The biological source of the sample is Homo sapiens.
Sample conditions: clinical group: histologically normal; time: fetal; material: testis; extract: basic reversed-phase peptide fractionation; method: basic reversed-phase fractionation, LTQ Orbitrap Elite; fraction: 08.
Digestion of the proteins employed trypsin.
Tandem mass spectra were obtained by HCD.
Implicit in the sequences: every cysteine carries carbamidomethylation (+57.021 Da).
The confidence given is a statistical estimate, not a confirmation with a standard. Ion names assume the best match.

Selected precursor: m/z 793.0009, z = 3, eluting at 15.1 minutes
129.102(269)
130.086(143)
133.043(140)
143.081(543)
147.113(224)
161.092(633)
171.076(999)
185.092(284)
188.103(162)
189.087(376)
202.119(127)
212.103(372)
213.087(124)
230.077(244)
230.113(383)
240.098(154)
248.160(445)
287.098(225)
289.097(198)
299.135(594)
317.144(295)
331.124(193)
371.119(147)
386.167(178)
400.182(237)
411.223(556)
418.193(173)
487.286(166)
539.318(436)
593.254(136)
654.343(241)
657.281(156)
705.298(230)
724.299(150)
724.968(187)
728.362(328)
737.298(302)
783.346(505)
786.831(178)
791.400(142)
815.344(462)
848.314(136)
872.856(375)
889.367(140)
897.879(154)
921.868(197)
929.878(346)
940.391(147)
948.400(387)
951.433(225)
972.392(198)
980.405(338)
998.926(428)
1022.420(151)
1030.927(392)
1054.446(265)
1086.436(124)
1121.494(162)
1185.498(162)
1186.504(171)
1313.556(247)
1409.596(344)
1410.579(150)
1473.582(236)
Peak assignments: 129.102 (y1-H2O); 130.086 (y1-NH3); 133.043 (immonium C(cam)); 147.113 (y1); 161.092 (a2); 171.076 (b2-H2O); 189.087 (b2); 202.119 (int. TQ-CO); 212.103 (int. TQ-H2O); 230.077 (int. ND); 230.113 (int. TQ); 248.160 (y2); 287.098 (int. NDG); 289.097 (int. CQ); 299.135 (b3-H2O); 317.144 (b3); 331.124 (int. TND); 386.167 (int. NDGV); 400.182 (b4-H2O); 411.223 (y3); 418.193 (b4); 539.318 (y4); 593.254 (y9^2+); 654.343 (y5); 657.281 (y10^2+); 705.298 (y11-CH4SO^2+); 737.298 (y11^2+); 783.346 (y13-CH4SO^2+); 786.831 (y12^2+); 791.400 (y6); 815.344 (y13^2+); 872.856 (y14^2+); 897.879 (y15-CH4SO^2+); 929.878 (y15^2+); 948.400 (y16-CH4SO^2+); 951.433 (y7); 980.405 (y16^2+); 998.926 (y17-CH4SO^2+); 1022.420 (y17-NH3^2+); 1030.927 (y17^2+); 1086.436 (y18-NH3^2+); 1185.498 (y9); 1186.504 (y9 isotope); 1313.556 (y10); 1409.596 (y11-CH4SO); 1473.582 (y11)
Hits:
1) STQTTNDGVCQSM[Oxidation]CHDKYTK [99%]
Modified residues: oxidation on M13
Chemical formula: C93H149N29O38S3
Calculated mass: 2375.9780 Da
Error: +1.2 ppm
Share of listed intensity explained: 79%
Protein: Zinc finger MYND domain-containing protein 11 (ZMYND11, Q15326)
Protein positions: 454-473
Precursor neutral mass: 2375.981 Da